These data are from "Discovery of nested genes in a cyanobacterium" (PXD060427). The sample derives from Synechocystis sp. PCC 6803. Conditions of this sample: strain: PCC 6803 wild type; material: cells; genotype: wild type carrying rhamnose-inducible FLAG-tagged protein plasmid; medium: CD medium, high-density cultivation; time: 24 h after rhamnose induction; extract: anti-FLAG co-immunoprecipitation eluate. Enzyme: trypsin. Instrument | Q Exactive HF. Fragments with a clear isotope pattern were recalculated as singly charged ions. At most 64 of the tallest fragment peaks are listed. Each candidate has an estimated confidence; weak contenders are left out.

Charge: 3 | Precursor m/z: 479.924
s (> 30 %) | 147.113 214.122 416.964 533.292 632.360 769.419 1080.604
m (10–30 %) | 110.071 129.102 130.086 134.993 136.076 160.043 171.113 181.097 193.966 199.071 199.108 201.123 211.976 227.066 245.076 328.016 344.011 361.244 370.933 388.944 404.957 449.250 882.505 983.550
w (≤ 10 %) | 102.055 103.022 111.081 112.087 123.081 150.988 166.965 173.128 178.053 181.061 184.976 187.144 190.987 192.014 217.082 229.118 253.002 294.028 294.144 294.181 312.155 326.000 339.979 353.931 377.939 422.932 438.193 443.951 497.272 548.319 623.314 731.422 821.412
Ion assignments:
| m/z | ion |
|---|---|
| 102.055 | a1+ |
| 110.071 | H immonium |
| 129.102 | y1-H2O+ |
| 130.086 | y1-NH3+ |
| 147.113 | y1+ |
| 171.113 | int(PT-CO) |
| 181.097 | int(PT-H2O) |
| 199.108 | int(PT) |
| 201.123 | int(DL-CO) |
| 217.082 | a2+ |
| 227.066 | b2-H2O+ |
| 229.118 | int(DL) |
| 245.076 | b2+ |
| 361.244 | y3+ |
| 449.250 | int(PTIH) |
| 533.292 | y5+ |
| 548.319 | int(PTIHV) |
| 632.360 | y6+ |
| 769.419 | y7+ |
| 882.505 | y8+ |
| 983.550 | y9+ |
| 1080.604 | y10+ |
Candidate: EDLPTIHVGDTIK
Confidence in the match: 0.99
Could also be: none found
Calculated mass: 1436.7511 Da; Cleavages seen: 9 of 12; Residues the ladder does not order: E1-D2, G9-D10, T11-I12